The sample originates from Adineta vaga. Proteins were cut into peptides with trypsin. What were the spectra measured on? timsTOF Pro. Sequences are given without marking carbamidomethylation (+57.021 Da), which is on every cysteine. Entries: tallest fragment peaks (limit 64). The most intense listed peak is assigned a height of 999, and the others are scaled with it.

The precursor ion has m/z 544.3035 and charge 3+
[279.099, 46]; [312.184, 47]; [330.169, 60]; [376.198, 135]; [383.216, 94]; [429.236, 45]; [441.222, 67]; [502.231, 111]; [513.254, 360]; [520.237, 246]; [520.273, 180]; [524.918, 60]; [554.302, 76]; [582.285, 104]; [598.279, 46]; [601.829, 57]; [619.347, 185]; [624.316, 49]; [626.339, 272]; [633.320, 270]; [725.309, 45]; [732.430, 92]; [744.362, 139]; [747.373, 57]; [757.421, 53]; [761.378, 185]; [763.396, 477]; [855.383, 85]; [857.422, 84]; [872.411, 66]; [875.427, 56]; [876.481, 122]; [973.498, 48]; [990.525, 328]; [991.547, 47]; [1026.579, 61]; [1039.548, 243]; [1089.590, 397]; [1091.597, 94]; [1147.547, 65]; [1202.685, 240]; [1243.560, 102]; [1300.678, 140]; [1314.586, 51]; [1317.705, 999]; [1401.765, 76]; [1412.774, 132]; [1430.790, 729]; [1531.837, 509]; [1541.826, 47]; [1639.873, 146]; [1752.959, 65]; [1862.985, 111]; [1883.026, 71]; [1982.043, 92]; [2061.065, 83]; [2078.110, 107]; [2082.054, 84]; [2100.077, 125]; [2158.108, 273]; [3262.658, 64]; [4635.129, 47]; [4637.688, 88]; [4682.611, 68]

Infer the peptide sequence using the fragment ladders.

Precursor m/z 544.3035 at 3+ works out to 1629.889 Da neutral mass.

The y series is read from the C-terminus and starts from water plus a proton (19.018):
y(n) 376.198: +357.180 = a gap that this step does not resolve
y(n) 513.254: +137.056 = H
y(n) 626.339: +113.085 = L/I
y(n) 763.396: +137.057 = H
y(n) 876.481: +113.085 = L/I
y(n) 990.525: +114.044 = N
y(n) 1089.590: +99.065 = V
y(n) 1202.685: +113.095 = L/I
y(n) 1317.705: +115.020 = D
y(n) 1430.790: +113.085 = L/I
y(n) 1531.837: +101.047 = T
Spacing between the final y ion and MH+: 99.06 = V

Together the steps give VTLDLVNLHLH[357.180 Da], with each open stretch written as its mass. Each L may be isoleucine.

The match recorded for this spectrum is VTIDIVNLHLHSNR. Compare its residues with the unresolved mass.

SNR weighs 357.176, for the gap of 357.180.
Total: 1629.895 Da calculated, 1629.889 Da from the precursor.

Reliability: 0.99
Peak assignments:
m/z 330.169: int. TID
m/z 376.198: y3
m/z 429.236: b4
m/z 513.254: y4
m/z 626.339: y5
m/z 757.421: y13-H2O++
m/z 763.396: y6
m/z 876.481: y7
m/z 973.498: y8-NH3
m/z 990.525: y8
m/z 1089.590: y9
m/z 1202.685: y10
m/z 1300.678: y11-NH3
m/z 1317.705: y11
m/z 1412.774: y12-H2O
m/z 1430.790: y12
m/z 1531.837: y13